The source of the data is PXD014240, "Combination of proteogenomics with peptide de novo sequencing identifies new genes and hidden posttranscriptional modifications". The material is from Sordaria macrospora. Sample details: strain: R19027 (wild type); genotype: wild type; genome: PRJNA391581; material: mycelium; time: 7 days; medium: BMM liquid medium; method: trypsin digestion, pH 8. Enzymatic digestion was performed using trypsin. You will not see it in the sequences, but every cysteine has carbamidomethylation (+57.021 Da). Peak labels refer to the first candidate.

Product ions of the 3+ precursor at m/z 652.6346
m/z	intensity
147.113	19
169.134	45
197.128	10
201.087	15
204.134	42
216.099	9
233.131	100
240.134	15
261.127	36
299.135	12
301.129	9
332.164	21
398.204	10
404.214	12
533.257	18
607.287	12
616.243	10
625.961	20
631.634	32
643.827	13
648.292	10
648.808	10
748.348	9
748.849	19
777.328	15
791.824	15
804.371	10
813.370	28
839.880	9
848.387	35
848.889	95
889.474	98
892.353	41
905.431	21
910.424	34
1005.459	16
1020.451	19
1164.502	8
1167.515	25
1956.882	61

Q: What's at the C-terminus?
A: Lysine, K.

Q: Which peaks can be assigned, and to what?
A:
| m/z | ion |
|---|---|
| 147.113 | y1+ +K |
| 204.134 | y2+ +G |
| 404.214 | y4+ +AE |
| 533.257 | y5+ +E |
| 777.328 | y7+ +ED |
| 892.353 | y8+ +D |
| 1020.451 | y9+ +K |
| 1167.515 | y10+ +F |
| 748.348 | y13++ +AEK |
| 848.387 | y15++ +AE |
| 261.127 | b2+ +M(ox)L |
| 332.164 | b3+ +A |
| 839.880 | y15-NH3++ |
| 197.128 | b2-CH4SO+ |
| 233.131 | a2+ |
| 201.087 | internal-AE |

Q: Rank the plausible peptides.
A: M(ox)LAEAEKFKDEDEAEGK
Match confidence: 0.99
Next best: none found

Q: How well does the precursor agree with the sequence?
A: Error in ppm: -0.5 (calculated m/z 652.6349).

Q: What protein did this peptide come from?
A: Heat shock protein 70 (SMACR_08900, A0A8S8ZGZ7), residues 517 to 533.